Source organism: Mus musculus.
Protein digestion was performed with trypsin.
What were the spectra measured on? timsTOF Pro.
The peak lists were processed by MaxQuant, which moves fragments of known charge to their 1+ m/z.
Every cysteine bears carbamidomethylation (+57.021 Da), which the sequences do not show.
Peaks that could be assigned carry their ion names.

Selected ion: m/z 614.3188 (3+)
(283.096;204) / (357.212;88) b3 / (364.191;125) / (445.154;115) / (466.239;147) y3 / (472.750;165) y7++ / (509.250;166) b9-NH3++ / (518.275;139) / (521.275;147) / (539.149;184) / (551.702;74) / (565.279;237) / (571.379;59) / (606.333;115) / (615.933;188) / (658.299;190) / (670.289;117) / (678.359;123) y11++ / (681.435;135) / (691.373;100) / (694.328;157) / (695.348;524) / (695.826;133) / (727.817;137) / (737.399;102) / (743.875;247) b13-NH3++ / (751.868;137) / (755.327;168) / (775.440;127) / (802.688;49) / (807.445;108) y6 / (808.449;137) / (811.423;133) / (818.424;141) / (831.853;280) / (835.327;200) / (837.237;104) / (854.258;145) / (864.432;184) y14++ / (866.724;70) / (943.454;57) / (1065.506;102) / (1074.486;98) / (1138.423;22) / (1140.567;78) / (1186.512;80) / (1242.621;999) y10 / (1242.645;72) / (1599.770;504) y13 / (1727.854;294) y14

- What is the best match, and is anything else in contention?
  LKN[Deamidated]EIPNSHILDQYR
Est. probability: 0.95
Alternatives: none

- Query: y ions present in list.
  y3, y6, y7, y10, y11, y13 and y14.

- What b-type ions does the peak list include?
  b3.